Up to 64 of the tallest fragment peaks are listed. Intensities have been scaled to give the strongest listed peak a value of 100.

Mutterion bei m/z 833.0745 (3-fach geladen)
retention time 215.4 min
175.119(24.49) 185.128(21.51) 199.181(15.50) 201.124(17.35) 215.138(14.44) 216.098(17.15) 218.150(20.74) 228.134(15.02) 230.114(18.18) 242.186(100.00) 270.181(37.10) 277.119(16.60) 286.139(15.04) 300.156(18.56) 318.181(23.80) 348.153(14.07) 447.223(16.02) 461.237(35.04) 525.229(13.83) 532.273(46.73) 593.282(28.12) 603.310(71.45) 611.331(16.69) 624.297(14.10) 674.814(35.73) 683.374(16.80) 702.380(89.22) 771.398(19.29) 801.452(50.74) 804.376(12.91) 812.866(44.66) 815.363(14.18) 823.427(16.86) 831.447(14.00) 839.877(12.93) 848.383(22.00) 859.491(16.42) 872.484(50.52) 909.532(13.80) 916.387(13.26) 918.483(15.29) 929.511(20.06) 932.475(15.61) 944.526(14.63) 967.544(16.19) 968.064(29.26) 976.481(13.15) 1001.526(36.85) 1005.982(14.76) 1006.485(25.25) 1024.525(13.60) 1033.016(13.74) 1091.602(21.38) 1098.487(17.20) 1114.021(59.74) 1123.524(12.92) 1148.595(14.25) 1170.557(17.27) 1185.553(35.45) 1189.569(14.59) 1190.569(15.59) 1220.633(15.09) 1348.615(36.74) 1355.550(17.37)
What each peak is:
y2+ +AK	218.150
y5+ +GAD	461.237
y6+ +A	532.273
y7+ +A	603.310
y8+ +V	702.380
y9+ +V	801.452
y10+ +A	872.484
y11+ +E	1001.526
y12+ +F	1148.595
y2-NH3+	201.124
b14-H2O++	839.877
int(AVV)	270.181
int(EAV)	300.156
int(FEA)	348.153
int(FEAV)	447.223
Interpretation: (+42.01)-VLTDERPM(+15.99)ADYFEAVVAAGADAK
P(correct): 0.35
Alternative assignments: anything else, probability 0.65
Measured neutral mass: 2496.202 Da

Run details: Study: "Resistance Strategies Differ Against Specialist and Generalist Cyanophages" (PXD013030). Recorded for this sample: organism: Synechococcus; treatment: cyanophage infection. Cleavage enzyme: trypsin. Fragmentation was carried out by HCD, with Q Exactive as the instrument.